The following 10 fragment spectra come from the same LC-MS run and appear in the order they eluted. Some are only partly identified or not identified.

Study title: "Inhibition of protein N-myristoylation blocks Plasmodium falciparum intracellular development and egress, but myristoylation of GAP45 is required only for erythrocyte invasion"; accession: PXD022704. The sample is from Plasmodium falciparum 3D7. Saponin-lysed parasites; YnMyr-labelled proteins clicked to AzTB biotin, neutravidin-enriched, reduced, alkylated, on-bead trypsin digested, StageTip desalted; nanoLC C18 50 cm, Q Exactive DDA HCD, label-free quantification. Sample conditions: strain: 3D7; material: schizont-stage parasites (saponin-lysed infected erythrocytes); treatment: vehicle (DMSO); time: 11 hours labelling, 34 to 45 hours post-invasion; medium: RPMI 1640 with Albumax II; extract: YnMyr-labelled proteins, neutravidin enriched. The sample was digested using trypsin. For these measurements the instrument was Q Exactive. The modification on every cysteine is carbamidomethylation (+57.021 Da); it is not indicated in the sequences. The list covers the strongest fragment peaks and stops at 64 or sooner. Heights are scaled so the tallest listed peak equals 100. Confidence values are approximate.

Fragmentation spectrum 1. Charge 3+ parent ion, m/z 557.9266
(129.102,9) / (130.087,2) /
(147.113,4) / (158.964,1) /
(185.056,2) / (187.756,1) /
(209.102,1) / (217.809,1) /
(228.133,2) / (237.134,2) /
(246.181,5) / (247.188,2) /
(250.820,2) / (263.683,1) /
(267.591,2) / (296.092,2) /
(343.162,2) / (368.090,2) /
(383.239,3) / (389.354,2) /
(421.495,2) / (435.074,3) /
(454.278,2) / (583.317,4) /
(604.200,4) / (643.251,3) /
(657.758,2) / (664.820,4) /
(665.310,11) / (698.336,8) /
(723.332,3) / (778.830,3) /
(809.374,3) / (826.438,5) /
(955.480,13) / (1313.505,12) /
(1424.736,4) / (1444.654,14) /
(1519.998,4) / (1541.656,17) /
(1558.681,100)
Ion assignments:
m/z 147.113: y1
m/z 246.181: y2
m/z 383.239: y3
m/z 454.278: y4
m/z 583.317: y5
m/z 698.336: y6
m/z 826.438: y7
m/z 955.480: y8
m/z 665.310: y11^2
m/z 1444.654: y12
m/z 1558.681: y13
m/z 228.133: b2
m/z 343.162: b3
m/z 129.102: y1-18
m/z 130.087: y1-17
m/z 1541.656: y13-17
m/z 209.102: int AH
m/z 237.134: int HV
Best candidate: INDCN(+0.98)VEKDEAHVK
Est. probability: 95%
Modified residues: deamidation on N5
Monoisotopic mass: 1670.7570 Da
Species: Plasmodium falciparum

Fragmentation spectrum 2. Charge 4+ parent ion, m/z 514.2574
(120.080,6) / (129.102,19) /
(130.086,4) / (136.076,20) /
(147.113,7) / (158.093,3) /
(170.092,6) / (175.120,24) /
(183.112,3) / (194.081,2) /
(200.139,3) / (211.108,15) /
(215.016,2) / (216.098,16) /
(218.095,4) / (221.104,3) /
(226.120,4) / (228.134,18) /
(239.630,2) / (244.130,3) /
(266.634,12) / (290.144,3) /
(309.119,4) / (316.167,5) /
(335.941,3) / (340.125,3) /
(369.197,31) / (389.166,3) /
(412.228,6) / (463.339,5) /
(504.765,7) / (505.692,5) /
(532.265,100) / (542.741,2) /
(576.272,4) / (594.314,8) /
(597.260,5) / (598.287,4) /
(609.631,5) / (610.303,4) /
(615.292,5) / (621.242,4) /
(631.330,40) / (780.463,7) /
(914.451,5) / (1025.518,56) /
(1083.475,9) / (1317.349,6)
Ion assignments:
m/z 175.120: y1
m/z 369.197: y3
m/z 532.265: y4
m/z 266.634: y4^2
m/z 631.330: y5
m/z 316.167: y5^2
m/z 609.631: y16^3
m/z 228.134: b2
m/z 598.287: b11^2
m/z 158.093: y1-17
m/z 211.108: b2-17
m/z 200.139: a2
m/z 216.098: int TN
m/z 244.130: int DK
m/z 340.125: int SHD
m/z 136.076: imm Y
Best candidate: VQTNLSHDKN(+0.98)GDIVYGHR
Est. probability: 65%
Lower-ranked matches: VQTN(+0.98)LSHDKNGDIVYGHR, probability 20%
Species: Plasmodium falciparum

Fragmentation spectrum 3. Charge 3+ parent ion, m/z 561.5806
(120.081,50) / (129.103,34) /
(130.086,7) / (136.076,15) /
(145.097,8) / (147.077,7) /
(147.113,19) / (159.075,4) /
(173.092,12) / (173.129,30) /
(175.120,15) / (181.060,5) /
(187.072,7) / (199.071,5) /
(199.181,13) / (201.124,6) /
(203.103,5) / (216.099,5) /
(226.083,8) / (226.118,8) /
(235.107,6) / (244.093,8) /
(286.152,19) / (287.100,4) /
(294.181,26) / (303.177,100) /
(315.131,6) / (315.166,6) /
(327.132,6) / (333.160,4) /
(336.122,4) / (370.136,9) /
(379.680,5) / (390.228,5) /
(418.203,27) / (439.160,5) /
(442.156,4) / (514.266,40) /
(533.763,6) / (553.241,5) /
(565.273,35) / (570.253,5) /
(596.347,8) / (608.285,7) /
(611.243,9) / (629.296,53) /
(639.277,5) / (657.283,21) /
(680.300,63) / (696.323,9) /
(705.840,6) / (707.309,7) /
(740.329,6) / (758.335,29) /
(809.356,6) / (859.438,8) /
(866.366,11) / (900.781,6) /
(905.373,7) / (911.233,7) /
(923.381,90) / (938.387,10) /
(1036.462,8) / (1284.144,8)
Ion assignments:
m/z 175.120: y1
m/z 303.177: y2
m/z 418.203: y3
m/z 565.273: y4
m/z 680.300: y5
m/z 809.356: y6
m/z 866.366: y7
m/z 923.381: y8
m/z 1036.462: y9
m/z 173.092: b2
m/z 286.152: y2-17
m/z 905.373: y8-18
m/z 553.241: y10-18^2
m/z 327.132: b4-18
m/z 442.156: b5-17
m/z 145.097: a2
m/z 159.075: int GE-28
m/z 173.129: int SL-28
m/z 187.072: int GE
m/z 201.124: int SL
m/z 216.099: int NT
m/z 244.093: int DQ
m/z 287.100: int N(+0.98)GN
m/z 315.166: int SLGG
m/z 120.081: imm F
Best candidate: ATN(+0.98)GNTSLGGEDFDQR
Est. probability: 80%
Lower-ranked matches: ATNGN(+0.98)TSLGGEDFDQR, probability 10%
Species: Plasmodium falciparum

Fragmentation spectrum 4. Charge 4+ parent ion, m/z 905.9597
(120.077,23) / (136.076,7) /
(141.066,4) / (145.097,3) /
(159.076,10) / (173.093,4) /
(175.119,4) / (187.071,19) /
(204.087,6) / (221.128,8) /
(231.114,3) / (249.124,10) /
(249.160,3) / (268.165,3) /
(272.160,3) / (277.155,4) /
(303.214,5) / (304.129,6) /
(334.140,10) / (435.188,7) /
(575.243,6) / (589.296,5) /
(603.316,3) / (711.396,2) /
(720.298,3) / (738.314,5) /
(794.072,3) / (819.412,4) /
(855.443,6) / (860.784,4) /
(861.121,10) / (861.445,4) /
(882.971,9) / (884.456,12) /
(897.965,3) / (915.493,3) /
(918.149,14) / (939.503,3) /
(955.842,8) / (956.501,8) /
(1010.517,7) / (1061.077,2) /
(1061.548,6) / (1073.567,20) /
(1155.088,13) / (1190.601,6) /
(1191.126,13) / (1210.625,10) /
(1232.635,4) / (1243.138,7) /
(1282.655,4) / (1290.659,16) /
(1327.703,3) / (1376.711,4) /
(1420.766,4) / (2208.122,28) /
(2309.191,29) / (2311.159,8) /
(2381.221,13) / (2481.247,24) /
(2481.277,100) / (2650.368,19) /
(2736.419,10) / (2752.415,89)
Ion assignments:
m/z 175.119: y1
m/z 915.493: y7
m/z 1073.567: y9
m/z 1210.625: y10
m/z 1420.766: y12
m/z 882.971: y15^2
m/z 939.503: y16^2
m/z 1061.077: y18^2
m/z 2208.122: y19
m/z 2309.191: y20
m/z 1155.088: y20^2
m/z 1190.601: y21^2
m/z 794.072: y21^3
m/z 2481.277: y22
m/z 1290.659: y23^2
m/z 860.784: y23^3
m/z 884.456: y24^3
m/z 2752.415: y25
m/z 1376.711: y25^2
m/z 918.149: y25^3
m/z 955.842: y26^3
m/z 187.071: b2
m/z 334.140: b3
m/z 435.188: b4
m/z 1232.635: y22-17^2
m/z 575.243: b6-18
m/z 738.314: b7-18
m/z 159.076: a2
m/z 145.097: int TA-28
m/z 173.093: int TA
m/z 221.128: int FT-28
m/z 231.114: int FT-18
m/z 249.124: int FT
m/z 249.160: int YI-28
m/z 272.160: int TAV
m/z 277.155: int YI
m/z 136.076: imm Y
m/z 861.121: y23^3 M+1
Best candidate: GEFTGTYITAVTATSNEIKESPLHGTQNTINK(+42.01)R
Est. probability: 30%

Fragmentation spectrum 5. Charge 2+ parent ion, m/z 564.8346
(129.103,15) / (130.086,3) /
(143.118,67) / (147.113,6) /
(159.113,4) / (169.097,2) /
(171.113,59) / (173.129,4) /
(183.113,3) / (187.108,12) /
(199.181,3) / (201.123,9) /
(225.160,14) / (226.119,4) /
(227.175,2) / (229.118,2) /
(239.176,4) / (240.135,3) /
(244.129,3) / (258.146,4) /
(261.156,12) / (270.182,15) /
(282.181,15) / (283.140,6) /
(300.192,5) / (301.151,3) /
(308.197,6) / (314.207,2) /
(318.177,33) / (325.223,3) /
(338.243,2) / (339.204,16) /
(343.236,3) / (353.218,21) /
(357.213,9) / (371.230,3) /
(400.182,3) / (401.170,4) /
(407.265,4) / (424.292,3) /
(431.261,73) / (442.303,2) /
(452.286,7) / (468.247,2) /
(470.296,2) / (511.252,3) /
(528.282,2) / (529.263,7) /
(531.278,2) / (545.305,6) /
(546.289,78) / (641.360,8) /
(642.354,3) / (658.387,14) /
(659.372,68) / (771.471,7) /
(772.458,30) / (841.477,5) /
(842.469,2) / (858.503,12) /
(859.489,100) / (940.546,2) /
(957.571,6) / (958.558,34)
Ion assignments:
m/z 147.113: y1
m/z 261.156: y2
m/z 318.177: y3
m/z 431.261: y4
m/z 546.289: y5
m/z 659.372: y6
m/z 772.458: y7
m/z 859.489: y8
m/z 958.558: y9
m/z 171.113: b2
m/z 270.182: b3
m/z 357.213: b4
m/z 470.296: b5
m/z 129.103: y1-18
m/z 130.086: y1-17
m/z 244.129: y2-17
m/z 301.151: y3-17
m/z 529.263: y5-17
m/z 841.477: y8-18
m/z 842.469: y8-17
m/z 940.546: y9-18
m/z 339.204: b4-18
m/z 452.286: b5-18
m/z 143.118: a2
m/z 442.303: a5
m/z 159.113: int VS-28
m/z 169.097: int VS-18
m/z 173.129: int SL-28
m/z 183.113: int SL-18
m/z 187.108: int VS
m/z 199.181: int LL-28
m/z 201.123: int SL
m/z 227.175: int LL
m/z 229.118: int LN(+0.98)
m/z 282.181: int IVS-18
m/z 300.192: int IVS
m/z 314.207: int SLL
m/z 400.182: int N(+0.98)LGN
Best candidate: GIVSLLN(+0.98)LGNK
Est. probability: 99%
Modified residues: deamidation on N7
Monoisotopic mass: 1127.6550 Da
Species: Plasmodium falciparum

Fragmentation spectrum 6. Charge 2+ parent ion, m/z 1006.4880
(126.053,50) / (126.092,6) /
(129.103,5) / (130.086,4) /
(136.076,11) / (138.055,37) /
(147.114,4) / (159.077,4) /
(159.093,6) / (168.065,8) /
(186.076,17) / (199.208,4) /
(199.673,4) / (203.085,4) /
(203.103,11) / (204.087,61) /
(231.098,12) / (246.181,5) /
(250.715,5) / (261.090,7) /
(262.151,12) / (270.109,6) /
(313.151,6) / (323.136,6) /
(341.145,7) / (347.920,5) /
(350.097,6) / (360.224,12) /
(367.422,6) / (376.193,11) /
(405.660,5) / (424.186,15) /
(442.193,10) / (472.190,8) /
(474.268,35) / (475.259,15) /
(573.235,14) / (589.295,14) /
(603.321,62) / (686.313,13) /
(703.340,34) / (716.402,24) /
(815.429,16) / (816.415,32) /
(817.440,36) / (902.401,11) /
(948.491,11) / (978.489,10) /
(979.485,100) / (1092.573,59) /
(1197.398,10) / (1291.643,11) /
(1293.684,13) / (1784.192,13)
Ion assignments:
m/z 147.114: y1
m/z 246.181: y2
m/z 360.224: y3
m/z 474.268: y4
m/z 589.295: y5
m/z 703.340: y6
m/z 816.415: y7
m/z 979.485: y8
m/z 1092.573: y9
m/z 603.321: y10^2
m/z 231.098: b2
m/z 129.103: y1-18
m/z 130.086: y1-17
m/z 686.313: y6-17
m/z 270.109: b3-18
m/z 442.193: b5-18
m/z 573.235: b6-18
m/z 902.401: b9-18
m/z 1291.643: b12-18
m/z 203.103: a2
m/z 159.077: int GT
m/z 203.085: int AM
m/z 261.090: int ME
m/z 136.076: imm Y
Best candidate: TEGTAMESLLYLNN(+0.98)NNVK
Est. probability: 75%
Lower-ranked matches: TEGTAMESLLYLNNN(+0.98)NVK, probability 20%
Species: Plasmodium falciparum

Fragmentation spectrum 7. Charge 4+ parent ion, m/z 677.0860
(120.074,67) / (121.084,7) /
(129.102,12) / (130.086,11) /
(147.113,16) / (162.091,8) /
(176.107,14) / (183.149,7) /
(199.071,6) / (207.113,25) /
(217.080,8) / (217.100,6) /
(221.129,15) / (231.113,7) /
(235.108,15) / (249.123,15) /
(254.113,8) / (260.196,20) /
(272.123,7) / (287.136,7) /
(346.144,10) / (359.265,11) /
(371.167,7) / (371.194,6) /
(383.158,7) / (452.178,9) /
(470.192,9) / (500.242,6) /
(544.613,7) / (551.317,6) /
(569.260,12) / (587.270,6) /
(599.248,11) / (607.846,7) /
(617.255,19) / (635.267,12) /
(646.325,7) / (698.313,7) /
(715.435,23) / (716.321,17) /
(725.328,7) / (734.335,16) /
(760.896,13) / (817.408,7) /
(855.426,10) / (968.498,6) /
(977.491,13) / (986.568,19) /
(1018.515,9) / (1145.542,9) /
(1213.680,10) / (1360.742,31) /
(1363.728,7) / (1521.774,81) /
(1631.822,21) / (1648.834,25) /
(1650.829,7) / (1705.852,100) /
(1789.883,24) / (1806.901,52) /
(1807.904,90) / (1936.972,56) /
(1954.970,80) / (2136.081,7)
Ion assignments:
m/z 147.113: y1
m/z 260.196: y2
m/z 359.265: y3
m/z 715.435: y6
m/z 1213.680: y10
m/z 1360.742: y11
m/z 760.896: y12^2
m/z 1648.834: y13
m/z 1705.852: y14
m/z 1806.901: y15
m/z 977.491: y16^2
m/z 235.108: b2
m/z 129.102: y1-18
m/z 130.086: y1-17
m/z 1631.822: y13-17
m/z 1789.883: y15-17
m/z 1936.972: y16-17
m/z 968.498: y16-18^2
m/z 1018.515: y17-17^2
m/z 2136.081: y18-18
m/z 217.100: b2-18
m/z 346.144: b3-18
m/z 635.267: b6-18
m/z 734.335: b7-18
m/z 207.113: a2
m/z 199.071: int SE-18
m/z 217.080: int SE
m/z 221.129: int FT-28
m/z 231.113: int FT-18
m/z 249.123: int FT
m/z 287.136: int TGQ
m/z 1807.904: y15 M+1
Best candidate: FSESTTVFTGQCFIDRNGK(+42.01)EVLK
Est. probability: 85%
Modified residues: acetylation on K19
Monoisotopic mass: 2704.3167 Da
Species: Gallus gallus

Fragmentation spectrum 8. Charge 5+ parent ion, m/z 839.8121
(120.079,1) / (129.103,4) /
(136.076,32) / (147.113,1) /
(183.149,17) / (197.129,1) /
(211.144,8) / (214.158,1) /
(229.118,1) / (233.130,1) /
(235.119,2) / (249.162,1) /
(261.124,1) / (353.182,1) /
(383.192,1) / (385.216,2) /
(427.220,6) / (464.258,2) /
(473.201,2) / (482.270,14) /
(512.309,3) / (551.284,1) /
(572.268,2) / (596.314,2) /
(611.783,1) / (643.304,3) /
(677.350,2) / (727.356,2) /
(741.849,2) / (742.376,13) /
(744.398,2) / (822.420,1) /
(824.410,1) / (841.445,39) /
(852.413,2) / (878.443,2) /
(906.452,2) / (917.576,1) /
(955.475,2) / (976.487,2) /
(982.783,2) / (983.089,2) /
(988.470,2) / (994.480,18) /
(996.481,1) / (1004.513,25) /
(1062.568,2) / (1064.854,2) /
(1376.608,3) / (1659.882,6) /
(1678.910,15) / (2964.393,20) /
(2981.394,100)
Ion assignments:
m/z 147.113: y1
m/z 385.216: y3
m/z 482.270: y4
m/z 596.314: y5
m/z 727.356: y6
m/z 955.475: y8
m/z 1376.608: y12
m/z 852.413: y23^3
m/z 2981.394: y27
m/z 994.480: y27^3
m/z 197.129: b2
m/z 572.268: b5
m/z 742.376: b7
m/z 841.445: b8
m/z 1004.513: b9
m/z 129.103: y1-18
m/z 464.258: y4-18
m/z 233.130: y4-17^2
m/z 822.420: y7-18
m/z 2964.393: y27-17
m/z 824.410: b8-17
m/z 183.149: int PL-28
m/z 211.144: int PL
m/z 229.118: int DI
m/z 235.119: int PH
m/z 261.124: int PY
m/z 383.192: int PN(+0.98)GI
m/z 427.220: int PLTD
m/z 473.201: int PYPN(+0.98)
m/z 643.304: int PYPN(+0.98)GI
m/z 136.076: imm Y
Best candidate: VPYPN(+0.98)GIVYPLPLTDIHNSLAADNDKNSYGDLMNPHTK
Est. probability: 85%
Modified residues: deamidation on N5
Monoisotopic mass: 4194.0368 Da
Species: Plasmodium falciparum

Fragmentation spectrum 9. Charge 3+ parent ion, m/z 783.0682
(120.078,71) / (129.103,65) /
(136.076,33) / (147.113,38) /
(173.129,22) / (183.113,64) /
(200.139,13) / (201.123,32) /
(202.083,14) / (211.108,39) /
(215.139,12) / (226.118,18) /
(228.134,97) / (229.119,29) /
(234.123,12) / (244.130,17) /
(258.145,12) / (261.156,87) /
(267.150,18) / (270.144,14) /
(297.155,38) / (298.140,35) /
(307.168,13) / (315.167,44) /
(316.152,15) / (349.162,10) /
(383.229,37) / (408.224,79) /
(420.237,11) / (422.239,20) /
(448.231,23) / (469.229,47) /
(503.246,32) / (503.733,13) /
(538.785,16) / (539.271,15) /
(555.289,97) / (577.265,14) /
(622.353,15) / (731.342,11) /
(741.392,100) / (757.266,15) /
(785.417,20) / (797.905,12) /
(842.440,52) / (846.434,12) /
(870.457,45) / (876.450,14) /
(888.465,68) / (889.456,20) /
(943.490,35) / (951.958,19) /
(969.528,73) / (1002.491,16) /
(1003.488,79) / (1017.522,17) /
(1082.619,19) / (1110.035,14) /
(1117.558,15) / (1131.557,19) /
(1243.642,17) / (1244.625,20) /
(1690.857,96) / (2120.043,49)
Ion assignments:
m/z 147.113: y1
m/z 261.156: y2
m/z 408.224: y3
m/z 555.289: y4
m/z 741.392: y6
m/z 888.465: y7
m/z 1003.488: y8
m/z 1131.557: y9
m/z 1244.625: y10
m/z 797.905: y13^2
m/z 846.434: y14^2
m/z 2120.043: y18
m/z 1117.558: y19^2
m/z 228.134: b2
m/z 315.167: b3
m/z 129.103: y1-18
m/z 244.130: y2-17
m/z 870.457: y7-18
m/z 951.958: y16-17^2
m/z 211.108: b2-17
m/z 297.155: b3-18
m/z 298.140: b3-17
m/z 200.139: a2
m/z 173.129: int SL-28
m/z 183.113: int SL-18
m/z 201.123: int SL
m/z 202.083: int NS
m/z 349.162: int NPH
m/z 448.231: int PHNV
Best candidate: LNSLNNPHNVLQN(+0.98)FSVFFNK
Est. probability: 90%
Modified residues: deamidation on N13
Monoisotopic mass: 2346.1757 Da
Species: Plasmodium falciparum

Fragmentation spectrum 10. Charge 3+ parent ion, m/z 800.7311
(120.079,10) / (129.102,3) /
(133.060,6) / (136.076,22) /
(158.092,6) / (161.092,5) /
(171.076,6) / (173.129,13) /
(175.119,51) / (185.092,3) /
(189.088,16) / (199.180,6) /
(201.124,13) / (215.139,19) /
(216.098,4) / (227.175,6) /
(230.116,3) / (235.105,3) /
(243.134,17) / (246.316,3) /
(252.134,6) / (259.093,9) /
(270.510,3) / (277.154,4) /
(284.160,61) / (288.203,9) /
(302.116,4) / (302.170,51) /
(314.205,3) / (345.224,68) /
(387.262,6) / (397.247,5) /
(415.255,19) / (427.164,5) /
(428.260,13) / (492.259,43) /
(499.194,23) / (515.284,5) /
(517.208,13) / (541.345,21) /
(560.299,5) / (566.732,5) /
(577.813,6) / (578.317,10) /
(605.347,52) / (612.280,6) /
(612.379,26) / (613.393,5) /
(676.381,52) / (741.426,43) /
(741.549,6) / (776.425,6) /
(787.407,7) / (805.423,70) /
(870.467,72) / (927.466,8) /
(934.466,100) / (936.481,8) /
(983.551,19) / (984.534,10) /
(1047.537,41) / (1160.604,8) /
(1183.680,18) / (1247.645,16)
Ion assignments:
m/z 175.119: y1
m/z 288.203: y2
m/z 345.224: y3
m/z 492.259: y4
m/z 605.347: y5
m/z 676.381: y6
m/z 805.423: y7
m/z 934.466: y8
m/z 1047.537: y9
m/z 189.088: b2
m/z 302.170: b3
m/z 415.255: b4
m/z 578.317: b5
m/z 158.092: y1-17
m/z 428.260: y4-64
m/z 541.345: y5-64
m/z 612.379: y6-64
m/z 741.426: y7-64
m/z 787.407: y7-18
m/z 870.467: y8-64
m/z 983.551: y9-64
m/z 171.076: b2-18
m/z 284.160: b3-18
m/z 397.247: b4-18
m/z 161.092: a2
m/z 387.262: a4
m/z 173.129: int SL-28
m/z 199.180: int LL-28
m/z 201.124: int SL
m/z 215.139: int IE-28
m/z 227.175: int LL
m/z 243.134: int IE
m/z 259.093: int EE
m/z 277.154: int LY
m/z 314.205: int SLL
m/z 136.076: imm Y
Best candidate: TSLLYNNN(+0.98)TMSIIEEALM(+15.99)GIR
Est. probability: 40%
Lower-ranked matches: TSLLYNN(+0.98)NTMSIIEEALM(+15.99)GIR, probability 30%; TSLLYN(+0.98)NNTMSIIEEALM(+15.99)GIR, probability 20%
Species: Plasmodium falciparum